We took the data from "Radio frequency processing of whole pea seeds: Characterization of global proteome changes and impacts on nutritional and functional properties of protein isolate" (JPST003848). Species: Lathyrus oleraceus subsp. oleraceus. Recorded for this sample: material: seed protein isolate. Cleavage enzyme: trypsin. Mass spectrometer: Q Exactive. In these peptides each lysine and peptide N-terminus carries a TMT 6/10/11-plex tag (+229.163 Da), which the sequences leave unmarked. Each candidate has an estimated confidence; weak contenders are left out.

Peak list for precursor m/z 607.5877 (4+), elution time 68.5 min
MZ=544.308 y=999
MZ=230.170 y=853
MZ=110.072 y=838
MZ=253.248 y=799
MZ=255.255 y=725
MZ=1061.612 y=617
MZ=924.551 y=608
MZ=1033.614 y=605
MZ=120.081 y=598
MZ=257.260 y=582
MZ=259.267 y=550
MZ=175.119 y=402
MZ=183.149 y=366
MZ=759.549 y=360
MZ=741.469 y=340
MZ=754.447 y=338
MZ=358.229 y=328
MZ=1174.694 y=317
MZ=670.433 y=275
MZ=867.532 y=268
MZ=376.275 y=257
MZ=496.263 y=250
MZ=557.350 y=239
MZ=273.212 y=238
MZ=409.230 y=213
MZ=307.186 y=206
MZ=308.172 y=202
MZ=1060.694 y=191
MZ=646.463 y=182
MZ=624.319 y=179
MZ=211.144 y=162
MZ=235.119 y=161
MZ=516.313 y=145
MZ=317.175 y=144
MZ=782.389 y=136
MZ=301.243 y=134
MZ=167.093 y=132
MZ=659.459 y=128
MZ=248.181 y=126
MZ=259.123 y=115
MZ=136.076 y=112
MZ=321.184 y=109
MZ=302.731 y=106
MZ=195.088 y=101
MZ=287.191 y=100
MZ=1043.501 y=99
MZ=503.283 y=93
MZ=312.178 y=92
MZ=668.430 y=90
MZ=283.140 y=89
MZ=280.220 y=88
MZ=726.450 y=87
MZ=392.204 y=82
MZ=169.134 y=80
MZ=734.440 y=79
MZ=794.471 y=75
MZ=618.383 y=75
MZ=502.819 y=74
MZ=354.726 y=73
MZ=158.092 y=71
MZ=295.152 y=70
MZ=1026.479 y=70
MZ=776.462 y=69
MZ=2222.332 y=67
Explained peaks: nothing assigned
Leading candidate: no reliable match